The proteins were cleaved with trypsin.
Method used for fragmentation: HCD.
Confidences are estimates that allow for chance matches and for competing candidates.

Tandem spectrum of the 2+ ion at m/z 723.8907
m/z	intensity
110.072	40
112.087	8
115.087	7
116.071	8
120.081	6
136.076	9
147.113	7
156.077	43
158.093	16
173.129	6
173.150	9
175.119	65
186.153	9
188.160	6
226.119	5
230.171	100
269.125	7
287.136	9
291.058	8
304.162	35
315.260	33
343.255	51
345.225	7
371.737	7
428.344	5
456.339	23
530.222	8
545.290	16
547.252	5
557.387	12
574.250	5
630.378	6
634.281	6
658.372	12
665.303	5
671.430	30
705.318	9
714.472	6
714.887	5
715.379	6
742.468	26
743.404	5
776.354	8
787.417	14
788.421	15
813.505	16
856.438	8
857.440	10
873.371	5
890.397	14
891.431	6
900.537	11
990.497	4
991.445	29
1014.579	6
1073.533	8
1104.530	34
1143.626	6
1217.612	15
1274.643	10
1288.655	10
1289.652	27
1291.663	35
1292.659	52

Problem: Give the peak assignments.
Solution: 175.119 [y1 +R] | 304.162 [y2 +E] | 547.252 [y4 +NE] | 634.281 [y5 +S] | 705.318 [y6 +A] | 776.354 [y7 +A] | 890.397 [y8 +N] | 991.445 [y9 +T] | 1104.530 [y10 +L] | 343.255 [b1 +(+229.16)-L] | 456.339 [b2 +L] | 557.387 [b3 +T] | 671.430 [b4 +N] | 742.468 [b5 +A] | 813.505 [b6 +A] | 900.537 [b7 +S] | 1014.579 [b8 +N] | 1143.626 [b9 +E] | 158.093 [y1-NH3] | 287.136 [y2-NH3] | 530.222 [y4-NH3] | 873.371 [y8-NH3] | 315.260 [a1] | 428.344 [a2] | 714.472 [a5] | 714.887 [precursor-H2O²⁺] | 715.379 [precursor-NH3²⁺] | 112.087 [imm R-NH3] | 230.171 [whole tag]

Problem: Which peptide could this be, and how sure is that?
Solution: {"(+229.16)-LLTNAASNEER": "99%"}

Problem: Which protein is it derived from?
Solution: Hat-trick, isoform D (htk, Q9VWP5), residues 1043 to 1053.

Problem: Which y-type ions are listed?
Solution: y1, y2, y4, y5, y6, y7, y8, y9 and y10.

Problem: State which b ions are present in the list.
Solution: b1, b2, b3, b4, b5, b6, b7, b8 and b9.

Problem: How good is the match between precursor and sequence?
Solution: The deviation from the calculated m/z of 723.8911 is -0.6 ppm.